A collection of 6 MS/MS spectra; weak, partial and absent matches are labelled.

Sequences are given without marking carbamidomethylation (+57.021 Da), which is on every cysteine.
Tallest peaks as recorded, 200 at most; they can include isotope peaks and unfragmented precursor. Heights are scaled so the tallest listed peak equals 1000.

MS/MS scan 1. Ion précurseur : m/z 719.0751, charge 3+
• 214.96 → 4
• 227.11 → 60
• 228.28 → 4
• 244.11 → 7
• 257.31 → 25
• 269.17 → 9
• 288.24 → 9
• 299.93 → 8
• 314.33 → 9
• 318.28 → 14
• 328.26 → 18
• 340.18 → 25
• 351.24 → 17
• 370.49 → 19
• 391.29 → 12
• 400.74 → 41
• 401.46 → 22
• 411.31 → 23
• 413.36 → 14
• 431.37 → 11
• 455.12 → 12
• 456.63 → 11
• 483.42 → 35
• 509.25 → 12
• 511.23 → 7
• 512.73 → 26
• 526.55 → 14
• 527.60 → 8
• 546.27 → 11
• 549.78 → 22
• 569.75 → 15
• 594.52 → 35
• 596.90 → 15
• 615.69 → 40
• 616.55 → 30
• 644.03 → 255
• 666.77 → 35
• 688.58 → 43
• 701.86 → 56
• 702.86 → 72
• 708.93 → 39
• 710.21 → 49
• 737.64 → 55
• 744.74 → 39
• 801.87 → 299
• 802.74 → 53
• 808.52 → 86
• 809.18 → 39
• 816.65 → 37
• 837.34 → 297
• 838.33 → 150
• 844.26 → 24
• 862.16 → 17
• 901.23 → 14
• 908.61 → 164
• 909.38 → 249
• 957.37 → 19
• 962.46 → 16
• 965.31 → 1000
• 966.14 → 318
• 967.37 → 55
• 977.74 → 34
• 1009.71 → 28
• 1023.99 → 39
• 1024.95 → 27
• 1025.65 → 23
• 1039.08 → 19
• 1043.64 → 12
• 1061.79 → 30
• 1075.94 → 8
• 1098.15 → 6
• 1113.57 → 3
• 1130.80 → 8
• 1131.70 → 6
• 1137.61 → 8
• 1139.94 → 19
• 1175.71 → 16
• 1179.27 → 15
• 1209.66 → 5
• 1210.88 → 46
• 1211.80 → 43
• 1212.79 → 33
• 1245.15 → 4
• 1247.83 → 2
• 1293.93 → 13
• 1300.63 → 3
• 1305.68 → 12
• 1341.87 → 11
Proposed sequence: LLLE[+14.0157]AQAATGFLLDPVKGER (35%)
Precursor neutral mass: 2154.203 Da
Ion assignments: y18++ at 965.31; y15++ at 801.87; y16++ at 837.34; y18+++ at 644.03; y17++ at 908.61; b2 at 227.11; y13++ at 701.86; y14++ at 737.64; y7++ at 400.74; b3 at 340.18

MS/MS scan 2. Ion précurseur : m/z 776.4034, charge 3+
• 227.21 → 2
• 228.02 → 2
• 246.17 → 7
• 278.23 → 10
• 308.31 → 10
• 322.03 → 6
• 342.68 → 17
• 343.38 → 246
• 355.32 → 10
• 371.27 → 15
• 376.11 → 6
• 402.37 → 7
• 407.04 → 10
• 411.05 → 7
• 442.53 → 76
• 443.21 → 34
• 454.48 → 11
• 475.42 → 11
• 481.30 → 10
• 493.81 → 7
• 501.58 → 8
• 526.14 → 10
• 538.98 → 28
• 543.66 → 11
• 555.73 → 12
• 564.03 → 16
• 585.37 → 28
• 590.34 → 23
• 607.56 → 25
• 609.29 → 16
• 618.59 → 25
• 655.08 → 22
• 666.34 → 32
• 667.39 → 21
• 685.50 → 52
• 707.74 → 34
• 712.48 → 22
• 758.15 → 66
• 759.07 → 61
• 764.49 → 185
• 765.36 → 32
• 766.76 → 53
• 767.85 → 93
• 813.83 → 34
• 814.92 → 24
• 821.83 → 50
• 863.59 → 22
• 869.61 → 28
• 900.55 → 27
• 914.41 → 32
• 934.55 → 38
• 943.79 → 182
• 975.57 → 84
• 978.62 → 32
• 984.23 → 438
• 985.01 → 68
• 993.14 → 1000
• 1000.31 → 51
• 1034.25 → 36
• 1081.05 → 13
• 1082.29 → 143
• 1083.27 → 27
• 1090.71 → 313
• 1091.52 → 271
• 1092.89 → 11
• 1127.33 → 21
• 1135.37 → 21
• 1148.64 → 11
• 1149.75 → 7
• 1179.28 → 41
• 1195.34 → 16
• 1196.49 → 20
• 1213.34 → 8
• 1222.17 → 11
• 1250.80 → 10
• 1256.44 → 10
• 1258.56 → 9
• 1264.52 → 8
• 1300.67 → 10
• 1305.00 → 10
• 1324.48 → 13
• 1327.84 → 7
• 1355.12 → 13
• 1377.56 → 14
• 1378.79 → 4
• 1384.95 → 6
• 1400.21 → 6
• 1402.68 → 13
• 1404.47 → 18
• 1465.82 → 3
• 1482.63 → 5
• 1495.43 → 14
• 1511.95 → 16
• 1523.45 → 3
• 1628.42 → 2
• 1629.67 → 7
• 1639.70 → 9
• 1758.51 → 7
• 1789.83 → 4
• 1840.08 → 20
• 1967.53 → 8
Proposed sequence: no confident match
Precursor neutral mass: 2326.188 Da

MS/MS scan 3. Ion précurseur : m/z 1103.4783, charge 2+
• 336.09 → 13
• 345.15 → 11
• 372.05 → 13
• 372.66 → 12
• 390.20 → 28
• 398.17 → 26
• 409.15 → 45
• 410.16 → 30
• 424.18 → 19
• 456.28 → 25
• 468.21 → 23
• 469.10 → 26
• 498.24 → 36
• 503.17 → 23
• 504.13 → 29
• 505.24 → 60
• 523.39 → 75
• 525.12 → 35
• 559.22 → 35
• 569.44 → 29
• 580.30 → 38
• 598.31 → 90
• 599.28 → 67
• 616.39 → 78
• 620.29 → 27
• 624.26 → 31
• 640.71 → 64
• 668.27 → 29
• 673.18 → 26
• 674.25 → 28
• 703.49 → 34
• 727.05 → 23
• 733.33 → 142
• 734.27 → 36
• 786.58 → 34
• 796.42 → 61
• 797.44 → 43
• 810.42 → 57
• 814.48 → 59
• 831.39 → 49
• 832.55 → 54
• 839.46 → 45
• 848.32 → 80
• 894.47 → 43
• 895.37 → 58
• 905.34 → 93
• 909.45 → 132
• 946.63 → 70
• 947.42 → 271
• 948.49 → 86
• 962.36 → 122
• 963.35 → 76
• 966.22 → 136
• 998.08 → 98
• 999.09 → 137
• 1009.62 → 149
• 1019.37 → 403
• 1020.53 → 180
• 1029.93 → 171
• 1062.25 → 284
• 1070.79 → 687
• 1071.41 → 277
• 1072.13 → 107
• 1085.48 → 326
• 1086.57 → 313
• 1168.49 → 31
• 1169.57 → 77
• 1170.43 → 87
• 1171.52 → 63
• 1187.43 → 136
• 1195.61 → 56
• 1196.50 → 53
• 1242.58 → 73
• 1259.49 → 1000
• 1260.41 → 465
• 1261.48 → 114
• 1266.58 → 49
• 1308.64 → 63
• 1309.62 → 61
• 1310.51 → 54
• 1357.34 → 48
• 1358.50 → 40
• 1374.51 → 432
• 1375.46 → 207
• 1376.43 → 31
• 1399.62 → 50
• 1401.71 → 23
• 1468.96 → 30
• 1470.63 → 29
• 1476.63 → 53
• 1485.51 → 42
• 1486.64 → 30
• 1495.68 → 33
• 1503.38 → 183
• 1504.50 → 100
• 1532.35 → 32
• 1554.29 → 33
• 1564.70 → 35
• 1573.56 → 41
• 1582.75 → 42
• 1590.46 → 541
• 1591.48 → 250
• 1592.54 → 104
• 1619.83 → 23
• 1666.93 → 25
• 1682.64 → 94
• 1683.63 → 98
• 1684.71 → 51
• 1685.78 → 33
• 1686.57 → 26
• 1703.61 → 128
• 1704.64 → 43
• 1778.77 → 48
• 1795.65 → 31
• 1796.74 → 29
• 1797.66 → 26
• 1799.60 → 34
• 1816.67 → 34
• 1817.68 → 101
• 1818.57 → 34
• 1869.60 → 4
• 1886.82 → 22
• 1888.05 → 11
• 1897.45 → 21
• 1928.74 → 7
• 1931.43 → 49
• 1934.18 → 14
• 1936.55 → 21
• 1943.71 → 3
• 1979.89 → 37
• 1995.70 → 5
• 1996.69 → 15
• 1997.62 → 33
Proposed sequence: TSSLNLSEDPE[+14.0157]GGGDNNDSQR (90%)
Mods: methylation on E11
Elemental formula: C85H136N28O41
Mass error: +0.1 ppm
Explained intensity: 52%
Precursor neutral mass: 2204.942 Da
Ion assignments: y12 at 1259.49; y15 at 1590.46; y12 iso1 at 1260.41; y13 at 1374.51; y10 at 1019.37; b9 at 947.42; y15 iso1 at 1591.48; y13 iso1 at 1375.46; y14 at 1503.38; y10 iso1 at 1020.53; y19++ at 1009.62; y6 at 733.33; b11 at 1187.43; y18++ at 966.22; y17++ at 909.45; y16 at 1703.61; y9 at 962.36; y17 at 1817.68; y14 iso1 at 1504.50; y8 at 905.34; b6-H2O at 598.31; b11-NH3 at 1170.43; b9 iso1 at 948.49; y7 at 848.32; b6 at 616.39; b11-H2O at 1169.57; y9 iso1 at 963.35; b11-NH3 iso1 at 1171.52; y4 at 505.24; b8-H2O at 814.48; y16 iso1 at 1704.64; y14-H2O at 1485.51; y15-NH3 at 1573.56; y6 iso1 at 734.27; y17 iso1 at 1818.57; b18 at 1816.67; y14-H2O iso1 at 1486.64; y3 at 390.20; b5 at 503.17

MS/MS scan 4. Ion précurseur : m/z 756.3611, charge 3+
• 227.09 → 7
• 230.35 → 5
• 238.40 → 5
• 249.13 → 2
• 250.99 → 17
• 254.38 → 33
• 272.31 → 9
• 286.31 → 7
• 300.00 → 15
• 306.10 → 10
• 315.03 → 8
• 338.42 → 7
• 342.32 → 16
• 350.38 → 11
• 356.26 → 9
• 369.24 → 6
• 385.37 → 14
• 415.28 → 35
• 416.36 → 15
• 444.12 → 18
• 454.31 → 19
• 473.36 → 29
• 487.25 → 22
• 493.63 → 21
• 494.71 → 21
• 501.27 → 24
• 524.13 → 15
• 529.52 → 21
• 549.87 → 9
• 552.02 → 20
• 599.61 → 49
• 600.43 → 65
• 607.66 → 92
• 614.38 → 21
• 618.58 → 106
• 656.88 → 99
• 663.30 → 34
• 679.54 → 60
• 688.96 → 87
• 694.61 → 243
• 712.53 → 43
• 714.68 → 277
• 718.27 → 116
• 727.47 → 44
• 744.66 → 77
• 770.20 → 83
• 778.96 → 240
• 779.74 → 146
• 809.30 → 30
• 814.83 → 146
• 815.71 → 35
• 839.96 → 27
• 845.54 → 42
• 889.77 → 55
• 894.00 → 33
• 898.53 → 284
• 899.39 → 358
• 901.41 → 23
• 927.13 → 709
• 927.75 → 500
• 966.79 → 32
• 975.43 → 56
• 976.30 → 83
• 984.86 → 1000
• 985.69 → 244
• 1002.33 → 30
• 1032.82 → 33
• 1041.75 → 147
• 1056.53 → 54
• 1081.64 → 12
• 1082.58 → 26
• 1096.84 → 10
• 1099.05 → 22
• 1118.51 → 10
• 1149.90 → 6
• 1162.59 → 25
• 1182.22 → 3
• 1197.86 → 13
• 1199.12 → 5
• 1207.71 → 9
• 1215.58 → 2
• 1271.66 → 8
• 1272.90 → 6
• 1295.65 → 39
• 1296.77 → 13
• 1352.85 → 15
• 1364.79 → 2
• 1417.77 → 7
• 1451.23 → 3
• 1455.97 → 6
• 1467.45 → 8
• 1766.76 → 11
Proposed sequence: DALDGPAAEAEPE[+14.0157]HSFDGLRR (40%) / DALDGPAAEAE[+14.0157]PEHSFDGLRR (35%) / DALDGPAAEAEPEHSFD[+14.0157]GLRR (5%)
The doubt is over which residue is modified.
Precursor neutral mass: 2266.061 Da
Ion assignments for the first candidate: y18++ at 984.86; y17++ at 927.13; y16++ at 898.53; y12++ at 714.68; y19+++ at 694.61; y13++ at 778.96; y14++ at 814.83; y20+++ at 718.27; y17+++ at 618.58; y18+++ at 656.88; y13-H2O++ or y13-NH3++ at 770.20; y18-H2O++ at 975.43; b4 at 415.28; y4 at 501.27; y10++ at 614.38

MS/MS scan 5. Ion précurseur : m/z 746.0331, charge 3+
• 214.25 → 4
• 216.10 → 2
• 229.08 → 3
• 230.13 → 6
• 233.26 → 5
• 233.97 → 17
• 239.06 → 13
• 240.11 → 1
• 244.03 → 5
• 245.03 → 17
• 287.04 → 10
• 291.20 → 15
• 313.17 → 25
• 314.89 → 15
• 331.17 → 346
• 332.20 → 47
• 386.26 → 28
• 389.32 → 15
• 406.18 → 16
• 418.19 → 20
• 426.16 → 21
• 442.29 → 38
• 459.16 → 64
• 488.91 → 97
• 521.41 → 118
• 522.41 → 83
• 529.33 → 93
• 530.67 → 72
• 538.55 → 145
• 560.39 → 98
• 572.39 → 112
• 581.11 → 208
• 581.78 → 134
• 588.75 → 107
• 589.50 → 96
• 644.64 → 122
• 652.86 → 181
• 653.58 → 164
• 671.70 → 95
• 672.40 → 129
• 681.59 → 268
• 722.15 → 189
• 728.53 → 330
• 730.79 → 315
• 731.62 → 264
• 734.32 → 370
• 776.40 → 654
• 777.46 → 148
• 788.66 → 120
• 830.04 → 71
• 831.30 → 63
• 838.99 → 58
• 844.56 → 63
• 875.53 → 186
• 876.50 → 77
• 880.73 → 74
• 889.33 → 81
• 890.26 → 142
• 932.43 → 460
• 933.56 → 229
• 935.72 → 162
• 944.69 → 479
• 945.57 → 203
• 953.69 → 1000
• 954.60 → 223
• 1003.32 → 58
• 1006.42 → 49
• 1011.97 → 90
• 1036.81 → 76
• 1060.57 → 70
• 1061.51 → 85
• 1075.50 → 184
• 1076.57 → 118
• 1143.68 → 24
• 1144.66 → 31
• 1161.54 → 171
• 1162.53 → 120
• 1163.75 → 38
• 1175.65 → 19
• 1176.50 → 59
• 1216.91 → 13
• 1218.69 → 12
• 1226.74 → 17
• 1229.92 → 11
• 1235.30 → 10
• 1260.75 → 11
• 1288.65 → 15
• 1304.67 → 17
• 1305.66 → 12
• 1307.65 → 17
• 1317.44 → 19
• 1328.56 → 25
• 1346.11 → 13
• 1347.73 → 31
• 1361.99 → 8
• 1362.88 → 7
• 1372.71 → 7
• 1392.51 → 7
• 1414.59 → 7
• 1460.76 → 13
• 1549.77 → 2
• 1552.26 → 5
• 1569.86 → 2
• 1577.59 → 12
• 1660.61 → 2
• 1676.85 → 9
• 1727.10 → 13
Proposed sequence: VNW[+3.9949]KADGNSVTQGVDTTQPSK (85%)
Mods: oxidation to kynurenine on W3
Elemental formula: C93H150N28O36
Mass error: +0.3 ppm
Explained intensity: 64%
Precursor neutral mass: 2235.077 Da
Ion assignments: b18++ at 953.69; y7 at 776.40; b18-H2O++ at 944.69; y9 at 932.43; y3 at 331.17; b14++ at 730.79; b13++ at 681.59; y9 iso1 at 933.56; y11++ at 581.11; y8 at 875.53; b10 at 1075.50; b12++ at 652.86; y11 at 1161.54; y7 iso1 at 777.46; b10++ at 538.55; b13-H2O++ at 672.40; y11 iso1 at 1162.53; b15++ at 788.66; b10 iso1 at 1076.57; y11-H2O++ at 572.39; b11++ at 588.75; y5 at 560.39; b9++ at 488.91; b10-H2O++ at 529.33; y19++ at 1011.97; b8 or b17++ at 889.33; y8 iso1 at 876.50; y10++ at 530.67; b16-H2O++ at 830.04; y10 at 1060.57; y4 at 459.16; b11 at 1176.50; b16++ at 838.99; y4-NH3 at 442.29; y13 at 1347.73; b3-H2O at 386.26; y3-H2O at 313.17

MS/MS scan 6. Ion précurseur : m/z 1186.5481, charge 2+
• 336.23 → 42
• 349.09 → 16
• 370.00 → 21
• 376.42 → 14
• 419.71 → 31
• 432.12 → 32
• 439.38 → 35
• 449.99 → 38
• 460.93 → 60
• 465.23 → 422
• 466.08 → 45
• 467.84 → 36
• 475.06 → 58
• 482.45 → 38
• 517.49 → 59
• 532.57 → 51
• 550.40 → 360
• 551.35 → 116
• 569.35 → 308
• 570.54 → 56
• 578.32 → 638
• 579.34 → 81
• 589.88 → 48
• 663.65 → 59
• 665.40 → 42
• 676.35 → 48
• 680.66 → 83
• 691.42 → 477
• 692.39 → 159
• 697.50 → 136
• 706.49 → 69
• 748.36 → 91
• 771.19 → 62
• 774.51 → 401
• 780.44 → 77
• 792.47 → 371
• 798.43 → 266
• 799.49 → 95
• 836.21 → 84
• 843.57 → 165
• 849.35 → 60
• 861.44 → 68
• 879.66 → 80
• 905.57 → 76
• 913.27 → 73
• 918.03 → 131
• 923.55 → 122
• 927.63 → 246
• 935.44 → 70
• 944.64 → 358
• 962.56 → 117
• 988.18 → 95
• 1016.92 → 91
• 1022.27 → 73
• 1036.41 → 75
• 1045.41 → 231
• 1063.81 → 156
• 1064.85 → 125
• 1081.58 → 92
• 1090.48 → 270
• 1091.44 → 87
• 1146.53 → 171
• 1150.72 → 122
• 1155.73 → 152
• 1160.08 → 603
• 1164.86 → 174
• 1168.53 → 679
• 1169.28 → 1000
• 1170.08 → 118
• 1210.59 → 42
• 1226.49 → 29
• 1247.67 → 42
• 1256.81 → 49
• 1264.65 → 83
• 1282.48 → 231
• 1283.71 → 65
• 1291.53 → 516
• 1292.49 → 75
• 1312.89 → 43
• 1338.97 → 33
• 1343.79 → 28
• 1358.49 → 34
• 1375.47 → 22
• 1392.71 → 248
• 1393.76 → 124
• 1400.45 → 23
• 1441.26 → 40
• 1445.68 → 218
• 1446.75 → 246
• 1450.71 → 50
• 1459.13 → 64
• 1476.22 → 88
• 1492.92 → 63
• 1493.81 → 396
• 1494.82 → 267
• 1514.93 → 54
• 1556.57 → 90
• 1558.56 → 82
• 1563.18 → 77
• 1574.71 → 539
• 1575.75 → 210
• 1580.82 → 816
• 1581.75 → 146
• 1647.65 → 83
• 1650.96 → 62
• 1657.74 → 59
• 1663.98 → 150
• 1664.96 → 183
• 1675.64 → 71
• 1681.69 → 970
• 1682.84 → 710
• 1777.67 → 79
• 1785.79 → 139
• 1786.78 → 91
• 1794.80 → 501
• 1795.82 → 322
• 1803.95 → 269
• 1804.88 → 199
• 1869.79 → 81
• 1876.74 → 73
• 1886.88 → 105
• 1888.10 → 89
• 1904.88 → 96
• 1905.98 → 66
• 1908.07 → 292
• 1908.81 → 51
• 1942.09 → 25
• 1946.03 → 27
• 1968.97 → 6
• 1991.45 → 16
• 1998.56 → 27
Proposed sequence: [+26.0157]-HGDEIITSTTSNYETQTFSSK (70%)
Precursor neutral mass: 2371.082 Da
Ion assignments: y15 at 1681.69; y14 at 1580.82; y15 iso1 at 1682.84; b11 at 1168.53; b5 at 578.32; b14 at 1574.71; y11 at 1291.53; y16 at 1794.80; b6 at 691.42; b4 at 465.23; b7-H2O at 774.51; y13 at 1493.81; b7 at 792.47; a5 at 550.40; y16 iso1 at 1795.82; y5 at 569.35; y17 at 1908.07; y9 at 1090.48; b16 at 1803.95; y13 iso1 at 1494.82; y7 at 798.43; y12 at 1392.71; y8 at 927.63; b13 iso1 at 1446.75; b12 at 1282.48; b13 at 1445.68; b14 iso1 at 1575.75; b16 iso1 at 1804.88; b6 iso1 at 692.39; y14 iso1 at 1581.75; b16-H2O at 1785.79; y6 at 697.50; y12 iso1 at 1393.76; b11-H2O at 1150.72; b9-H2O at 962.56; b17-H2O at 1886.88; b17 at 1904.88; y7 iso1 at 799.49; b10 at 1081.58; b16-H2O iso1 at 1786.78; y9 iso1 at 1091.44; b12-H2O at 1264.65; b5 iso1 at 579.34; b8 at 879.66; y7-H2O at 780.44; y11 iso1 at 1292.49; b15 at 1675.64; b8-H2O at 861.44; b17 iso1 at 1905.98; b15-H2O at 1657.74; y5 iso1 at 570.54; b4 iso1 at 466.08; b3 at 336.23

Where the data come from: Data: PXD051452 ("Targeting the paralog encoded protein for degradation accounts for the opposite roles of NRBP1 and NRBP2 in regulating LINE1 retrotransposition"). The sample under study is from Homo sapiens. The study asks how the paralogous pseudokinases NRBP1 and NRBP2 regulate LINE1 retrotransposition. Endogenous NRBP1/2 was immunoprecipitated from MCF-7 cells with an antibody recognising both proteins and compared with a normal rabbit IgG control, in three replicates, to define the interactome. enzyme=trypsin. The fragment scans are low resolution (about ±0.5 m/z).